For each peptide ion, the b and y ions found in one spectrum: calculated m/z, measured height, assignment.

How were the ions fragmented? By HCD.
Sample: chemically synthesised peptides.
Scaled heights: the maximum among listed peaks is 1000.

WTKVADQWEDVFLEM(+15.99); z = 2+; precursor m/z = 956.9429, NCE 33
mass=166.053 i=1000 ion=y1
mass=295.096 i=327 ion=y2
mass=408.180 i=185 ion=y3
mass=515.298 i=100 ion=b4
mass=555.248 i=115 ion=y4
mass=630.288 i=194 ion=b10²⁺
mass=701.362 i=134 ion=b6
mass=1259.569 i=152 ion=b10
mass=1358.638 i=200 ion=b11

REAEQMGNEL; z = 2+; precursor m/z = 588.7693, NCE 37
mass=132.102 i=249 ion=y1
mass=286.151 i=58 ion=b2
mass=357.188 i=130 ion=b3
mass=486.231 i=591 ion=b4
mass=523.222 i=72 ion=b9²⁺
mass=614.289 i=1000 ion=b5
mass=745.330 i=319 ion=b6
mass=802.351 i=401 ion=b7
mass=916.394 i=520 ion=b8
mass=1045.437 i=153 ion=b9

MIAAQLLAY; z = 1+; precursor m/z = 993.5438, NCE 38
mass=182.081 i=43 ion=y1
mass=245.132 i=843 ion=b2
mass=253.118 i=53 ion=y2
mass=316.169 i=1000 ion=b3
mass=387.206 i=455 ion=b4
mass=515.265 i=231 ion=b5
mass=628.349 i=92 ion=b6
mass=741.433 i=4 ion=b7

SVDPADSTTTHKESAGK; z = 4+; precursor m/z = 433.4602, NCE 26
mass=147.113 i=476 ion=y1
mass=187.108 i=491 ion=b2
mass=204.134 i=122 ion=y2
mass=275.171 i=31 ion=y3
mass=302.135 i=219 ion=b3
mass=310.174 i=392 ion=y6²⁺
mass=362.203 i=40 ion=y4
mass=378.704 i=114 ion=y7²⁺
mass=382.863 i=90 ion=y11³⁺
mass=399.187 i=109 ion=b4
mass=429.227 i=131 ion=y8²⁺
mass=470.225 i=91 ion=b5
mass=477.235 i=1000 ion=y14³⁺
mass=479.751 i=363 ion=y9²⁺
mass=491.246 i=70 ion=y5
mass=515.578 i=462 ion=y15³⁺
mass=530.275 i=415 ion=y10²⁺
mass=573.791 i=529 ion=y11²⁺
mass=619.341 i=146 ion=y6
mass=631.305 i=906 ion=y12²⁺
mass=666.823 i=671 ion=y13²⁺
mass=715.350 i=48 ion=y14²⁺
mass=857.448 i=34 ion=y8

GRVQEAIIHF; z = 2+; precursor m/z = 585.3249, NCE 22
mass=166.086 i=38 ion=y1
mass=214.130 i=9 ion=b2
mass=303.145 i=496 ion=y2
mass=313.198 i=3 ion=b3
mass=321.172 i=7 ion=b6²⁺
mass=377.714 i=29 ion=b7²⁺
mass=416.229 i=97 ion=y3
mass=434.256 i=24 ion=b8²⁺
mass=441.257 i=6 ion=b4
mass=502.785 i=1000 ion=b9²⁺
mass=529.313 i=9 ion=y4
mass=570.299 i=39 ion=b5
mass=600.350 i=26 ion=y5
mass=641.337 i=28 ion=b6
mass=729.393 i=6 ion=y6
mass=754.421 i=147 ion=b7
mass=867.505 i=504 ion=b8
mass=956.520 i=9 ion=y8

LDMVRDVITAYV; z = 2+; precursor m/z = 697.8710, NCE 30
mass=118.086 i=66 ion=y1
mass=229.118 i=74 ion=b2
mass=281.150 i=802 ion=y2
mass=415.215 i=63 ion=b7²⁺
mass=471.758 i=37 ion=b8²⁺
mass=522.281 i=133 ion=b9²⁺
mass=557.800 i=42 ion=b10²⁺
mass=566.318 i=39 ion=y5
mass=730.355 i=50 ion=b6
mass=829.424 i=184 ion=b7
mass=942.508 i=272 ion=b8
mass=1043.555 i=224 ion=b9
mass=1114.593 i=1000 ion=b10
mass=1277.656 i=121 ion=b11

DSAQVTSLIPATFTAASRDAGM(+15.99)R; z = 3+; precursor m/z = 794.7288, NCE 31
mass=175.119 i=138 ion=y1
mass=203.066 i=122 ion=b2
mass=274.103 i=106 ion=b3
mass=402.162 i=368 ion=b4
mass=450.213 i=187 ion=y4
mass=501.230 i=172 ion=b5
mass=602.278 i=35 ion=b6
mass=685.828 i=22 ion=y13²⁺
mass=721.341 i=22 ion=y6
mass=734.354 i=503 ion=y14²⁺
mass=790.896 i=309 ion=y15²⁺
mass=802.394 i=42 ion=b8
mass=847.438 i=250 ion=y16²⁺
mass=890.954 i=400 ion=y17²⁺
mass=909.473 i=1000 ion=b18²⁺
mass=941.478 i=994 ion=y18²⁺
mass=991.012 i=379 ion=y19²⁺
mass=1055.042 i=46 ion=y20²⁺
mass=1083.568 i=21 ion=b11
mass=1331.684 i=30 ion=b13
mass=1432.732 i=44 ion=b14
mass=1467.701 i=25 ion=y14

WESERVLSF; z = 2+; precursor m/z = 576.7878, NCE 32
mass=166.086 i=263 ion=y1
mass=253.118 i=244 ion=y2
mass=316.129 i=106 ion=b2
mass=344.656 i=10 ion=b5²⁺
mass=366.202 i=8 ion=y3
mass=394.190 i=16 ion=b6²⁺
mass=403.161 i=8 ion=b3
mass=494.248 i=11 ion=b8²⁺
mass=621.372 i=62 ion=y5
mass=688.305 i=56 ion=b5
mass=750.414 i=84 ion=y6
mass=787.373 i=69 ion=b6
mass=837.446 i=1000 ion=y7
mass=900.457 i=128 ion=b7
mass=966.489 i=549 ion=y8
mass=987.489 i=70 ion=b8

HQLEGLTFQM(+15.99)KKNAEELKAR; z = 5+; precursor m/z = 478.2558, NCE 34
mass=175.119 i=1000 ion=y1
mass=244.171 i=112 ion=y4²⁺
mass=246.156 i=210 ion=y2
mass=254.629 i=32 ion=b4²⁺
mass=266.125 i=537 ion=b2
mass=283.140 i=43 ion=b5²⁺
mass=373.214 i=47 ion=y6²⁺
mass=374.251 i=291 ion=y3
mass=379.209 i=420 ion=b3
mass=390.206 i=23 ion=b7²⁺
mass=396.235 i=26 ion=y10³⁺
mass=408.732 i=37 ion=y7²⁺
mass=445.247 i=72 ion=y11³⁺
mass=465.754 i=97 ion=y8²⁺
mass=487.335 i=259 ion=y4
mass=487.933 i=66 ion=y12³⁺
mass=508.251 i=143 ion=b4
mass=524.605 i=89 ion=b13³⁺
mass=529.801 i=124 ion=y9²⁺
mass=536.956 i=353 ion=y13³⁺
mass=548.284 i=66 ion=b14³⁺
mass=565.273 i=630 ion=b5
mass=570.638 i=341 ion=y14³⁺
mass=593.849 i=87 ion=y10²⁺
mass=616.378 i=240 ion=y5
mass=667.366 i=141 ion=y11²⁺
mass=678.357 i=125 ion=b6
mass=731.396 i=62 ion=y12²⁺
mass=745.420 i=110 ion=y6
mass=816.457 i=97 ion=y7
mass=930.500 i=106 ion=y8
mass=1058.595 i=52 ion=y9

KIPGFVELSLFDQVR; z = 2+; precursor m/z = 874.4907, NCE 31
mass=175.119 i=52 ion=y1
mass=242.186 i=62 ion=b2
mass=274.187 i=20 ion=y2
mass=339.239 i=6 ion=b3
mass=396.261 i=2 ion=b4
mass=402.246 i=132 ion=y3
mass=489.274 i=4 ion=y8²⁺
mass=517.273 i=68 ion=y4
mass=543.329 i=6 ion=b5
mass=616.358 i=7 ion=b11²⁺
mass=642.397 i=8 ion=b6
mass=664.341 i=136 ion=y5
mass=676.864 i=3 ion=y11²⁺
mass=753.901 i=1000 ion=y13²⁺
mass=771.440 i=8 ion=b7
mass=777.425 i=124 ion=y6
mass=810.443 i=67 ion=y14²⁺
mass=864.457 i=379 ion=y7
mass=884.524 i=6 ion=b8
mass=971.556 i=3 ion=b9
mass=977.541 i=259 ion=y8
mass=1084.640 i=3 ion=b10
mass=1106.584 i=333 ion=y9
mass=1205.652 i=171 ion=y10
mass=1346.735 i=6 ion=b12
mass=1352.721 i=50 ion=y11
mass=1409.742 i=81 ion=y12
mass=1506.795 i=356 ion=y13
mass=1619.879 i=11 ion=y14

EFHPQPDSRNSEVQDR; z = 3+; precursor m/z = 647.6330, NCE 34
mass=175.119 i=172 ion=y1
mass=290.146 i=9 ion=y2
mass=414.177 i=217 ion=b3
mass=418.204 i=14 ion=y3
mass=517.273 i=47 ion=y4
mass=545.765 i=576 ion=y9²⁺
mass=603.279 i=12 ion=y10²⁺
mass=639.289 i=40 ion=b5
mass=646.315 i=11 ion=y5
mass=651.805 i=188 ion=y11²⁺
mass=715.835 i=48 ion=y12²⁺
mass=733.348 i=25 ion=y6
mass=764.361 i=1000 ion=y13²⁺
mass=832.890 i=35 ion=y14²⁺
mass=847.390 i=32 ion=y7
mass=851.368 i=30 ion=b7
mass=883.890 i=8 ion=b15²⁺

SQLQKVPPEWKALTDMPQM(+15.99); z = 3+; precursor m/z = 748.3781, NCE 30
mass=166.053 i=534 ion=y1
mass=216.098 i=331 ion=b2
mass=294.112 i=123 ion=y2
mass=329.182 i=137 ion=b3
mass=391.165 i=1000 ion=y3
mass=457.241 i=123 ion=b4
mass=522.205 i=68 ion=y4
mass=585.336 i=112 ion=b5
mass=684.404 i=705 ion=b6
mass=696.885 i=57 ion=b12²⁺
mass=753.427 i=28 ion=b13²⁺
mass=780.365 i=23 ion=y13²⁺
mass=781.457 i=51 ion=b7
mass=803.951 i=11 ion=b14²⁺
mass=861.465 i=134 ion=b15²⁺
mass=926.985 i=141 ion=b16²⁺
mass=1007.552 i=49 ion=b9
mass=1039.541 i=81 ion=b18²⁺
mass=1193.631 i=56 ion=b10

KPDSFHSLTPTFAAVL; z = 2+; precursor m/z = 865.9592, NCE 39
mass=132.102 i=134 ion=y1
mass=226.155 i=262 ion=b2
mass=231.170 i=219 ion=y2
mass=341.182 i=98 ion=b3
mass=428.214 i=54 ion=b4
mass=456.732 i=287 ion=b8²⁺
mass=507.256 i=837 ion=b9²⁺
mass=555.783 i=262 ion=b10²⁺
mass=575.282 i=253 ion=b5
mass=606.306 i=377 ion=b11²⁺
mass=679.841 i=181 ion=b12²⁺
mass=712.341 i=397 ion=b6
mass=715.359 i=135 ion=b13²⁺
mass=799.373 i=224 ion=b7
mass=912.457 i=424 ion=b8
mass=1013.505 i=1000 ion=b9
mass=1211.605 i=139 ion=b11

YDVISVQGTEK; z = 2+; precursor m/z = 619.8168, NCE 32
mass=147.113 i=24 ion=y1
mass=276.155 i=24 ion=y2
mass=279.098 i=765 ion=b2
mass=377.203 i=40 ion=y3
mass=378.166 i=357 ion=b3
mass=431.237 i=6 ion=y8²⁺
mass=434.225 i=158 ion=y4
mass=491.250 i=14 ion=b4
mass=562.283 i=148 ion=y5
mass=578.282 i=13 ion=b5
mass=661.352 i=169 ion=y6
mass=748.384 i=1000 ion=y7
mass=861.468 i=618 ion=y8
mass=960.536 i=270 ion=y9
mass=1075.563 i=163 ion=y10